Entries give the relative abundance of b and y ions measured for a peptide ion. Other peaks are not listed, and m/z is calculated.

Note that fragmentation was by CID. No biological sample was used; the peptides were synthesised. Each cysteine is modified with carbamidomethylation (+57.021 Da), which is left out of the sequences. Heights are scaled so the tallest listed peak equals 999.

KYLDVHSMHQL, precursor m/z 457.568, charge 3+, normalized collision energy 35
260.160	40	y2
376.679	60	y6²⁺
378.706	80	b6²⁺
397.219	20	y3
422.222	20	b7²⁺
426.213	999	y7²⁺
483.727	30	y8²⁺
520.277	509	b4
528.260	20	y4
540.269	100	y9²⁺
556.271	160	b9²⁺
615.292	160	y5
619.345	40	b5
620.301	110	b10²⁺
621.800	539	y10²⁺
752.351	10	y6

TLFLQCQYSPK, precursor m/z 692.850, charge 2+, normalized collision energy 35
215.139	60	b2
244.166	100	y2
331.198	240	y3
362.207	180	b3
455.708	50	y7²⁺
475.292	70	b4
494.261	70	y4
512.250	40	y8²⁺
585.784	999	y9²⁺
603.350	80	b5
622.320	60	y5
642.326	20	y10²⁺
763.381	30	b6
782.350	370	y6
891.439	50	b7
910.409	500	y7
1023.493	360	y8
1054.503	230	b8
1141.535	190	b9
1170.561	330	y9

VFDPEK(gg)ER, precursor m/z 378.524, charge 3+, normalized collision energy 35
175.119	30	y1
247.144	140	b2
273.653	50	y3²⁺
304.162	70	y2
338.175	10	y4²⁺
362.171	519	b3
386.701	999	y5²⁺
415.706	30	b6²⁺
444.215	599	y6²⁺
459.224	20	b4
517.749	380	y7²⁺
546.299	100	y3
588.266	20	b5
675.342	30	y4
772.395	10	y5

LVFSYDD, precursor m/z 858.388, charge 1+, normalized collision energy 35
249.072	20	y2
360.228	60	b3
412.135	70	y3
447.260	130	b4
499.167	170	y4
610.324	370	b5
646.235	999	y5
725.350	809	b6
745.304	30	y6

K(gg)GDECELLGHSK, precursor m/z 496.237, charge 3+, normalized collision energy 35
147.113	40	y1
186.106	10	y3²⁺
214.616	20	y4²⁺
234.145	110	y2
271.158	130	y5²⁺
272.622	40	b4²⁺
300.167	70	b2
327.700	180	y6²⁺
352.637	70	b5²⁺
371.204	140	y3
392.222	60	y7²⁺
415.194	120	b3
417.158	210	b6²⁺
428.225	999	y4
472.237	170	y8²⁺
473.700	280	b7²⁺
530.242	140	b8²⁺
536.758	100	y9²⁺
541.309	999	y5
544.236	110	b4
558.753	40	b9²⁺
594.272	210	y10²⁺
622.782	200	y11²⁺
627.283	270	b10²⁺
654.393	360	y6
670.799	130	b11²⁺
704.267	160	b5
783.436	80	y7
833.309	310	b6
943.467	10	y8
946.393	190	b7

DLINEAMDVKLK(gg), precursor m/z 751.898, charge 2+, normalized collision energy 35
229.118	140	b2
261.156	150	y1
342.202	140	b3
374.240	20	y2
456.245	100	b4
459.758	10	y7²⁺
502.335	589	y3
524.279	70	y8²⁺
565.282	60	b10²⁺
581.300	460	y9²⁺
585.288	360	b5
601.403	460	y4
621.824	90	b11²⁺
637.842	450	y10²⁺
656.325	240	b6
694.384	689	y11²⁺
716.430	589	y5
787.365	150	b7
847.471	719	y6
902.392	230	b8
918.508	999	y7
1001.461	250	b9
1047.550	310	y8
1129.556	30	b10
1161.593	669	y9
1242.640	130	b11
1274.677	50	y10

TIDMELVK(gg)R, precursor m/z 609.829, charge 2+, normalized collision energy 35
175.119	50	y1
215.139	160	b2
330.166	310	b3
379.730	20	y5²⁺
417.257	649	y2
445.250	70	y6²⁺
461.206	300	b4
502.763	859	y7²⁺
516.325	629	y3
522.773	20	b8²⁺
559.305	80	y8²⁺
590.249	190	b5
629.409	569	y4
703.333	130	b6
758.452	450	y5
802.401	140	b7
889.492	280	y6
1004.519	999	y7
1044.539	150	b8

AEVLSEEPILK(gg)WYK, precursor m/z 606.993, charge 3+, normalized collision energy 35
201.087	80	b2
300.155	70	b3
413.239	30	b4
426.242	10	y5²⁺
496.255	20	y3
500.271	10	b5
531.311	50	y7²⁺
595.832	20	y8²⁺
660.353	40	y9²⁺
703.869	370	y10²⁺
738.393	20	y4
758.357	10	b7
760.411	519	y11²⁺
809.946	999	y12²⁺
851.477	10	y5
874.467	10	y13²⁺
1061.614	20	y7

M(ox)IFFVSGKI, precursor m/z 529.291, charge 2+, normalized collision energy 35
260.197	30	y2
261.127	340	b2
317.218	100	y3
404.250	390	y4
408.195	290	b3
455.773	20	y8²⁺
463.744	200	b8²⁺
503.319	220	y5
555.264	90	b4
650.387	380	y6
654.332	270	b5
741.364	90	b6
797.456	999	y7
798.385	460	b7
910.540	30	y8
926.480	100	b8

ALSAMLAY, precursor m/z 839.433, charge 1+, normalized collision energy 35
272.160	20	b3
343.198	30	b4
474.238	190	b5
497.243	30	y4
568.280	10	y5
587.322	390	b6
655.312	30	y6
658.359	999	b7